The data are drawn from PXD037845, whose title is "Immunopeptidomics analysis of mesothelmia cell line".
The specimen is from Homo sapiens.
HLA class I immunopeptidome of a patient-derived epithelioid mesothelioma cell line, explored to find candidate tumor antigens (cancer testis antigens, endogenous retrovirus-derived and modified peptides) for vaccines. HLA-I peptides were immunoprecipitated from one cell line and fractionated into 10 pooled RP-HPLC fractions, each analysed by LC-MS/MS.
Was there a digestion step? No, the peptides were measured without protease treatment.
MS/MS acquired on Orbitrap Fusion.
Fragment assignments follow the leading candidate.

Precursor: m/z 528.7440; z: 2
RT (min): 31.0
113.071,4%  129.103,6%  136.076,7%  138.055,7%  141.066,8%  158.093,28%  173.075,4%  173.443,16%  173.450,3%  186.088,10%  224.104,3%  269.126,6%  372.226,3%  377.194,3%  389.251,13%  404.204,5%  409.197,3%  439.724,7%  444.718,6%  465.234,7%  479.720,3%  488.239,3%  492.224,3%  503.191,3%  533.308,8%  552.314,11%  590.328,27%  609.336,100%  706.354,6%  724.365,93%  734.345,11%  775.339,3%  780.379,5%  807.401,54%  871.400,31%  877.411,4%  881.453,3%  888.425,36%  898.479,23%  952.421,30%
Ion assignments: 389.251 y(3) +RTL; 552.314 y(4) +Y; 609.336 y(5) +G; 724.365 y(6) +D; 871.400 y(7) +M(+15.99); 186.088 b(2) +NA; 372.226 y(3)-17; 706.354 y(6)-18; 807.401 y(7)-64; 269.126 b(3)-64; 158.093 a(2); 377.194 int GYR; 492.224 int DGYR; 136.076 immonium Y
Sequence: NAM(+15.99)DGYRTL 99%
Monoisotopic mass: 1055.4706 Da | Error: +2.7 ppm | Intensity explained: 61% | Bonds covered: 5 of 8 | From protein: Phospholipid-transporting ATPase IG (ATP11C, Q8NB49) | Protein positions: 591-599